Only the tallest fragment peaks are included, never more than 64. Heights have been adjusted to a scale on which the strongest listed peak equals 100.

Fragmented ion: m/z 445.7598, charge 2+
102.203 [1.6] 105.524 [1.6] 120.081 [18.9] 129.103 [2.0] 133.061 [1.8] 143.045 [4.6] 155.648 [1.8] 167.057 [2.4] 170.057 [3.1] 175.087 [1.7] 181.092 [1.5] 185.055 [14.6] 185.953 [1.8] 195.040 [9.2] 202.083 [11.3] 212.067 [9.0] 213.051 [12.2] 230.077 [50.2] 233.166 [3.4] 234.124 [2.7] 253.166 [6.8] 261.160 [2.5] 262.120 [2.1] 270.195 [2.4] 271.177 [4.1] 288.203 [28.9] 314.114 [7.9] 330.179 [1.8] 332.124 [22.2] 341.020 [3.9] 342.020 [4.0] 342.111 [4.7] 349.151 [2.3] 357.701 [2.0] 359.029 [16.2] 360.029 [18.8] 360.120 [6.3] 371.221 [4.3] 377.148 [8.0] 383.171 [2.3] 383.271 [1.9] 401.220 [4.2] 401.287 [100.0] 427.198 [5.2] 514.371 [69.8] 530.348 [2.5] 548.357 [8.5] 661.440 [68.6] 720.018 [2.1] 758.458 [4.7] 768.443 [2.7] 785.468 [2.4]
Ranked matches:
1. DNFLLRL (prob. 0.99)
Mods: none
Calculated mass: 889.5022 Da
Backbone bonds with an ion: 4 of 6
From protein: Response regulator receiver (Celly_2475, F0RI11)
Organism: Cellulophaga lytica
Precursor neutral mass: 889.505 Da
Peak annotations:
y2	288.203
y3	401.287
y4	514.371
y5	661.440
b2	230.077
b3	377.148
y2-H2O	270.195
y2-NH3	271.177
y6-NH3	758.458
b2-H2O	212.067
b2-NH3	213.051
b3-NH3	360.120
a2	202.083
a3	349.151
internal FL-CO	233.166
internal NF-CO	234.124
internal FL	261.160
internal NF	262.120
internal FLLR	530.348
F immonium	120.081

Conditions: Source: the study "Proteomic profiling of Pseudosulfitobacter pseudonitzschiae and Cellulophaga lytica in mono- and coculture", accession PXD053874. The study's record names Cellulophaga lytica and Pseudosulfitobacter pseudonitzschiae. Experimental condition: material: cells from agar colonies; medium: RMAR agar (1.2% agar). The proteins underwent trypsin digestion. MS instrument: Orbitrap Exploris 480 | fragmentation: HCD.